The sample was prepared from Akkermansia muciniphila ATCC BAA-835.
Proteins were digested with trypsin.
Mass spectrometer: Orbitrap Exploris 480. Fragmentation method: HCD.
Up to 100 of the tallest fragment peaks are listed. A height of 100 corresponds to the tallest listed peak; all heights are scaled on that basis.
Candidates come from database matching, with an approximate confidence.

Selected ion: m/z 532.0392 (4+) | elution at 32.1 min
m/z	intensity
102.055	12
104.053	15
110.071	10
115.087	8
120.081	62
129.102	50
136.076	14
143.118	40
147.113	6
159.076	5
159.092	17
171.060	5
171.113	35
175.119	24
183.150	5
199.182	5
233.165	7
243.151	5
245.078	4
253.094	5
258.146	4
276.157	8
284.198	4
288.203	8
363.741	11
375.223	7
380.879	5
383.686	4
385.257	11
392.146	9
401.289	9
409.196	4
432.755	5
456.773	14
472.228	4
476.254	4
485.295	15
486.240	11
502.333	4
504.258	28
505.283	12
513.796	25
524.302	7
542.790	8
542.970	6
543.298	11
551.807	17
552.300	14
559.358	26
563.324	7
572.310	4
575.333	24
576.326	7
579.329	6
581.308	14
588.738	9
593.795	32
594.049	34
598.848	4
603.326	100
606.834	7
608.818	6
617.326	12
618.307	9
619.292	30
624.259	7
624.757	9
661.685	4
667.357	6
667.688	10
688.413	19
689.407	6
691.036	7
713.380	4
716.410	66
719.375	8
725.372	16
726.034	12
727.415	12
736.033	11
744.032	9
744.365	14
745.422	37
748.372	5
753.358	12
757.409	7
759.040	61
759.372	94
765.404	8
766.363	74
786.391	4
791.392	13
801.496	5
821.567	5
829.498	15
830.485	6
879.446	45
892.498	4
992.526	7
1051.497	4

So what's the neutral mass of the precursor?
2124.128 Da, where the mass equals 4 times (m/z − 1.00728).

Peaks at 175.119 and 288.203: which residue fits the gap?
The distance between the peaks is 113.084, which fits the residue mass of leucine or isoleucine (L/I), 113.084.

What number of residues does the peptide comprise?
Its length is 18 residues.

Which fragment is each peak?
175.119 -> y1 | 288.203 -> y2 | 401.289 -> y3 | 502.333 -> y4 | 559.358 -> y5 | 745.422 -> y7 | 892.498 -> y8 | 253.094 -> b2 | 409.196 -> b3 | 551.807 -> b9 2+ | 617.326 -> b10 2+ | 719.375 -> b12 2+ | 727.415 -> y7-H2O | 543.298 -> b9-NH3 2+ | 608.818 -> b10-NH3 2+ | 102.055 -> immonium E | 104.053 -> immonium M | 110.071 -> immonium H | 120.081 -> immonium F

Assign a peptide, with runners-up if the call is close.
DHRPKQLLNMFGEGTLLR - firm, 99%

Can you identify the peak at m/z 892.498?
Identity of m/z 892.498: y8 - the last 8 residues (FGEGTLLR), charge 1+.

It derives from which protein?
mannose-1-phosphate guanylyltransferase (Amuc_1192, B2URD2), residues 22 to 39.

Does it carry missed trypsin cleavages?
1 altogether: after K5.